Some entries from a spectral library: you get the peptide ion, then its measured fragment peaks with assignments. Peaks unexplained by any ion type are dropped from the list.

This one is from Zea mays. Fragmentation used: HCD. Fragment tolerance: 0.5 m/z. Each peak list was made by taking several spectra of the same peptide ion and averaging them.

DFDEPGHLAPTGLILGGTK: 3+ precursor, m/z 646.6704
147.17, 7 = y1+ | 235.19, 100 = a2+ | 245.16, 12 = b2-H2O+
263.14, 15 = b2+ | 305.22, 6 = y3+ | 362.25, 20 = y4+
378.22, 15 = b3+ | 475.35, 25 = y5+ | 479.05, 12 = y10++
588.41, 17 = y6+ | 639.63, 9 = y13++ | 701.49, 5 = y7+
707.63, 7 = y15-H2O++ | 716.70, 27 = y15++ | 758.56, 20 = y8+
759.62, 6 = y8+ 13C | 772.22, 10 = y16-H2O++ | 838.70, 14 = y17++
859.60, 12 = y9+ | 911.46, 6 = b8+ | 938.58, 10 = y10-H2O+
956.68, 48 = y10+ | 957.66, 23 = y10+ 13C | 982.51, 11 = b9+
983.53, 7 = b9+ 13C | 1027.68, 29 = y11+ | 1028.69, 12 = y11+ 13C
1140.76, 13 = y12+ | 1141.78, 6 = y12+ 13C
Reliability: 0.99

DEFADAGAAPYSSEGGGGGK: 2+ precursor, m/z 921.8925
120.19, 8 = imm(F) | 129.20, 12 = y1-H2O+ | 147.27, 13 = y1+
217.12, 12 = a2+ | 244.23, 7 = y3-NH3+ | 245.12, 31 = b2+
261.24, 7 = y3+ | 318.15, 7 = y4+ | 392.18, 18 = b3+
432.23, 25 = y6+ | 433.22, 6 = y6+ 13C | 445.18, 8 = b4-H2O+
463.28, 10 = b4+ | 560.25, 7 = b5-H2O+ | 561.31, 11 = y7+
648.38, 12 = y8+ | 706.18, 9 = b7+ | 735.39, 16 = y9+
759.32, 8 = b8-H2O+ | 777.36, 10 = b8+ | 848.41, 8 = b9+
898.52, 8 = y10+ | 977.38, 9 = y11-H2O+ | 995.51, 100 = y11+
996.54, 49 = y11+ 13C | 1066.47, 38 = y12+ | 1067.46, 26 = y12+ 13C
1137.55, 11 = y13+ | 1194.51, 24 = y14+ | 1195.53, 27 = b12+
1265.57, 10 = y15+ | 1266.64, 7 = y15+ 13C | 1380.71, 10 = y16+
1381.62, 10 = y16+ 13C
Reliability: 0.99